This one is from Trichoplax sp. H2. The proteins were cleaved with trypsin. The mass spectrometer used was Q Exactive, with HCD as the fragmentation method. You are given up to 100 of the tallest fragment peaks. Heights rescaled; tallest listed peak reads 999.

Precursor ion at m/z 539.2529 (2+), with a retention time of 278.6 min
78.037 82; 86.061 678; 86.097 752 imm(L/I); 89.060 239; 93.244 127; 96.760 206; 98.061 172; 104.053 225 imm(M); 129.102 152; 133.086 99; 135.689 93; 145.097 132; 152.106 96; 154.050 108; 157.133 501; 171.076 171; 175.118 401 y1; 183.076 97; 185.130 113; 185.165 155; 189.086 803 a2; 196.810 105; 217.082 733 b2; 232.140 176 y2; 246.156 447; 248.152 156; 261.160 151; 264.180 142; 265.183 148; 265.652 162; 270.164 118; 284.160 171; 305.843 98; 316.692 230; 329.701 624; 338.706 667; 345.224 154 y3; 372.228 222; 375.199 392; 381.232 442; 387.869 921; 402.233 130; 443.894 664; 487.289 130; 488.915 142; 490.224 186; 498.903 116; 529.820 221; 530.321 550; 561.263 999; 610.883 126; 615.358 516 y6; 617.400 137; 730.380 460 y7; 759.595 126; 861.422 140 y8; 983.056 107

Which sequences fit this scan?
SEMDGNVLGR
Match probability: 0.99

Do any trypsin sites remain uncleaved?
Count: 0.

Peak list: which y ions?
y1, y2, y3, y6, y7 and y8.

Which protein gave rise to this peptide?
RNA-binding protein 15B (TRIADDRAFT_56787, B3RWL0, Trichoplax adhaerens), residues 314 to 323.